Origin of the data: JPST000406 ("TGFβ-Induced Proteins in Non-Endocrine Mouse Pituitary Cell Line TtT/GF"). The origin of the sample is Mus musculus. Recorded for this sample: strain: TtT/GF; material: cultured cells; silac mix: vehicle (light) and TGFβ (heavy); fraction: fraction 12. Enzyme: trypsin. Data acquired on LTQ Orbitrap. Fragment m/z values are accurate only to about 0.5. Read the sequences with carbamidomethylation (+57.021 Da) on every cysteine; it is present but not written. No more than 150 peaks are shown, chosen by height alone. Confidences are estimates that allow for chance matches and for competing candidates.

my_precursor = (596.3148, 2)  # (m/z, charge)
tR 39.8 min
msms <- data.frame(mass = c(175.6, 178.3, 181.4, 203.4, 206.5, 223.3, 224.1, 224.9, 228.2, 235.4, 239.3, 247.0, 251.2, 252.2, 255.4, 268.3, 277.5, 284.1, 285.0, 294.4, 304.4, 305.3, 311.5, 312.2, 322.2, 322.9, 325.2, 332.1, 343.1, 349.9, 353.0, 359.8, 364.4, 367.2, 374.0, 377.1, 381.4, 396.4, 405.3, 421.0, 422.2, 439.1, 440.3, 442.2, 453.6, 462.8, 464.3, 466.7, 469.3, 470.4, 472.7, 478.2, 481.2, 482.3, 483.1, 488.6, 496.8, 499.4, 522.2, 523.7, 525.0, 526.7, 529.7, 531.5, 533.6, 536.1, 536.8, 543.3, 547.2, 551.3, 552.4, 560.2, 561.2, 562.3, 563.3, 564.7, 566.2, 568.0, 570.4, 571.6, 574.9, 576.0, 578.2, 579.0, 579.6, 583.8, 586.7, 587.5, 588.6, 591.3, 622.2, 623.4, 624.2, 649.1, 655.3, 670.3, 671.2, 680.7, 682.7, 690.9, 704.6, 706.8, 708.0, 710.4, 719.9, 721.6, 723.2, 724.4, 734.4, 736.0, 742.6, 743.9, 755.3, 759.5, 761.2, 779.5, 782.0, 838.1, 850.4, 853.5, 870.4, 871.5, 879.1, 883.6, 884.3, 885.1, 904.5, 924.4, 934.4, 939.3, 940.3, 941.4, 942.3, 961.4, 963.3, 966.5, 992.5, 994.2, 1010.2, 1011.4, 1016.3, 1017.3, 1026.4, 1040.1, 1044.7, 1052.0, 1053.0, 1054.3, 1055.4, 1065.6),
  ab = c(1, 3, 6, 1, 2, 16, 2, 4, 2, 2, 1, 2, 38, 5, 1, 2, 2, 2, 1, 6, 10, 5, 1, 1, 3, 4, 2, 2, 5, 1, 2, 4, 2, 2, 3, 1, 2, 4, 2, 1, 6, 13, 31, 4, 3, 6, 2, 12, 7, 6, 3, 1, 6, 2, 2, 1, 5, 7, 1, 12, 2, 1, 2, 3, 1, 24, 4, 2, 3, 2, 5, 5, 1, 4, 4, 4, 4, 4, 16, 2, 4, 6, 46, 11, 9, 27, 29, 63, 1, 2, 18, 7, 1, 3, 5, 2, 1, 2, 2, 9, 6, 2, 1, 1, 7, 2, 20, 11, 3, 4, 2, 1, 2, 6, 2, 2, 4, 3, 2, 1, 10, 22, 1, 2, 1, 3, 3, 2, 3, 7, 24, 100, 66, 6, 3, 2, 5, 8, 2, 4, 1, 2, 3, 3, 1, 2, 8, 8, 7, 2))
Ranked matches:
1. HIAFTPESQR[Label:13C(6)] [0.99]
Mods: a heavy SILAC label on R10 | Elemental formula: C46[13C]6H80N16O16 | Calculated monoisotopic mass: 1190.6139 Da | Error: +0.9 ppm | Cleavages seen: 5 of 9 | Protein match: Serine/threonine-protein phosphatase 6 regulatory subunit 3 (Ppp6r3, Q922D4) | Observed mass: 1190.615 Da | Order not shown by the fragments: H1-I2, P6-Q9
Fragment matches:
223.3: a2
251.2: b2
322.2: b3
469.3: b4
570.4: b5
587.5: parent-H2O(2+)
622.2: y5
623.4: y5+i
723.2: y6
724.4: y6+i
870.4: y7
924.4: y8-NH3
941.4: y8
942.3: y8+i
1011.4: b9